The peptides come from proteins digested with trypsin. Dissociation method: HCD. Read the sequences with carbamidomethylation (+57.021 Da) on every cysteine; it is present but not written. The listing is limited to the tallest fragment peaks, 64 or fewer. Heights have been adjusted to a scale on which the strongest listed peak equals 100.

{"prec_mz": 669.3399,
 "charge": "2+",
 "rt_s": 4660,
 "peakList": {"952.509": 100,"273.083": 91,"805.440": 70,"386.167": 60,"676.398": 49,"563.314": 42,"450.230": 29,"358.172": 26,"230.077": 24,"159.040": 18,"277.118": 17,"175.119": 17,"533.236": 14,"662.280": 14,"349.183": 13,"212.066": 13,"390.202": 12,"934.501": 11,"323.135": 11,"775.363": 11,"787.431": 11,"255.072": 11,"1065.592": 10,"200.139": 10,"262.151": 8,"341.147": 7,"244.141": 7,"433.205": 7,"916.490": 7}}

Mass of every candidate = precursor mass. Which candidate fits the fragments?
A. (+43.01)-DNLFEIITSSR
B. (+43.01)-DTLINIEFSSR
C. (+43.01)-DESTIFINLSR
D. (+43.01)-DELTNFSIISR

A; (+43.01)-DNLFEIITSSR. In terms of matched b and y ions, the counts are 15 for A, 4 for B, 3 for C and 3 for D.

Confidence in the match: 99%
What each peak is: b1 (159.040) | y1 (175.119) | y2-H2O (244.141) | b2-H2O (255.072) | y2 (262.151) | b2 (273.083) | int FE (277.118) | y3 (349.183) | a3 (358.172) | b3 (386.167) | int LFE (390.202) | y4-NH3 (433.205) | y4 (450.230) | b4 (533.236) | y5 (563.314) | b5 (662.280) | y6 (676.398) | b6 (775.363) | y7-H2O (787.431) | y7 (805.440) | y8-H2O (934.501) | y8 (952.509) | y9 (1065.592)